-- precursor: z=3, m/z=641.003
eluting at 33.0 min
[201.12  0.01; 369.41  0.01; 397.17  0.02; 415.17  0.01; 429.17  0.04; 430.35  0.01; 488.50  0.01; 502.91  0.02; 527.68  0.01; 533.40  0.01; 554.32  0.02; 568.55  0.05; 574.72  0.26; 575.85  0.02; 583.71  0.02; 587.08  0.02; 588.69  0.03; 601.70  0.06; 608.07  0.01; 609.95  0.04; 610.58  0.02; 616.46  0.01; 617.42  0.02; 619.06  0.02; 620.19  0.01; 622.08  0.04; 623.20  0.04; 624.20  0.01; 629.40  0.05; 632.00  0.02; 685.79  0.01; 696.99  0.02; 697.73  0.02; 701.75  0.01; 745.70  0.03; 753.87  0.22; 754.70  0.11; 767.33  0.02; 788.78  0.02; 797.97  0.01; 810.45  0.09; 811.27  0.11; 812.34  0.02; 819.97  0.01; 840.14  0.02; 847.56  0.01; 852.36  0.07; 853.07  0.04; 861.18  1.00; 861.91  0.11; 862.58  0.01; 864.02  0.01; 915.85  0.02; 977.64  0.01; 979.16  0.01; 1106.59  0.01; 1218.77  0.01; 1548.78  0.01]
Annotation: 609.95 = y10++, 753.87 = y12++ +NC(+71.04), 861.18 = y14++ +TI, 574.72 = y14+++, 588.69 = b10++
Interpretation: TVTINC(+71.04)PFKTENAQKR (tentative, 40%)
Observed mass: 1919.987 Da

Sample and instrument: The sample originates from Homo sapiens. Recorded for this sample: run type: fraction series; strain: OECM-1 and SCC4 cell lysate (mixed); material: antigens immunoprecipitated with salivary IgA; treatment: pull-down with pooled salivary IgA (peptide M beads); extract: SDS-PAGE in-gel tryptic digest; fraction: gel slice 04. Digestion protease: trypsin. Mass spectrometer LTQ Orbitrap XL, fragmentation CID. The fragment scans are low resolution (about ±0.5 m/z).